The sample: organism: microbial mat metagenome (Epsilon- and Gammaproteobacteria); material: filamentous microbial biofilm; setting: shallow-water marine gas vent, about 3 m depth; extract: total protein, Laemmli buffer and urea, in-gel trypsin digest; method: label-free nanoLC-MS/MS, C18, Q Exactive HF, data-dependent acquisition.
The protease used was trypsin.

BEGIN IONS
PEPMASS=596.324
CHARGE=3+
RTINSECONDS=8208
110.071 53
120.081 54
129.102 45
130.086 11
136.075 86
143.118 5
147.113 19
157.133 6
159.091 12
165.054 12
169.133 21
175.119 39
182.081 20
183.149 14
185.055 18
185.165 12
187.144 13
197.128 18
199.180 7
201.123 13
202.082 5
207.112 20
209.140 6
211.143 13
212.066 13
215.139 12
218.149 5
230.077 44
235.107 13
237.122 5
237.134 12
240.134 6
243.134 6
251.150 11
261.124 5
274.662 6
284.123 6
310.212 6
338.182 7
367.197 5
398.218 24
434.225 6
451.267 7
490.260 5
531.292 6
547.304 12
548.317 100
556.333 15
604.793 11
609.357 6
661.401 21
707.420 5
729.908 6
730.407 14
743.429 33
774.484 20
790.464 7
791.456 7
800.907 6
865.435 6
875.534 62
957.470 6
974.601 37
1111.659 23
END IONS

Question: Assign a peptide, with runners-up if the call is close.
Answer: DNVM(ox)SIHVTLLPYIR
Conf.: 0.99

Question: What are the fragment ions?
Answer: 110.071 imm H, 136.075 imm Y, 175.119 y1, 183.149 LP-CO internal, 187.144 TL-CO internal, 197.128 TL-H2O internal, 201.123 SI internal, 202.082 a2, 209.140 HV-CO internal, 211.143 LP internal, 212.066 b2-H2O, 215.139 TL internal, 230.077 b2, 237.134 HV internal, 251.150 IH internal, 261.124 PY internal, 274.662 y4 2+, 338.182 SIH internal, 451.267 y3, 531.292 y4-NH3, 548.317 y4, 556.333 y9 2+, 661.401 y5, 729.908 y12 2+, 774.484 y6, 875.534 y7, 974.601 y8, 1111.659 y9

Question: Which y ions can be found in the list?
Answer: y1, y3, y4, y5, y6, y7, y8, y9 and y12.

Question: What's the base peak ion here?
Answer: At m/z 548.317 the ion is y4, which denotes the last 4 residues (PYIR), charge 1+.

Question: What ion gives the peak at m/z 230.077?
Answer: The peak at m/z 230.077 belongs to b2, i.e. the first 2 residues (DN), charge 1+.